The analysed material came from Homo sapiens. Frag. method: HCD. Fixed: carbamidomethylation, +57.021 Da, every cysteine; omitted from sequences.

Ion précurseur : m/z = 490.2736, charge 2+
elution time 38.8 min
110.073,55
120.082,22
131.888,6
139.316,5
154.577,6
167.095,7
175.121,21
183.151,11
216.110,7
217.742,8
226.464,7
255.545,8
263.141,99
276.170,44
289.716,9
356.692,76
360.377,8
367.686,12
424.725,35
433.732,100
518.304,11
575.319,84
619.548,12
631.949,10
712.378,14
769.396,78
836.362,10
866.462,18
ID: LPGHGLETR - 99%
PTMs: none | Calculated mass: 978.5247 Da | Precursor error: +8.1 ppm | Species: Homo sapiens | Order taken from the database: H4-G5
Labelled peaks:
110.073  imm(H)
175.121  y1
183.151  a2
276.170  y2
356.692  y6(2+)
424.725  y8-H2O(2+)
433.732  y8(2+)
518.304  y4
575.319  b6
712.378  y6
769.396  y7
866.462  y8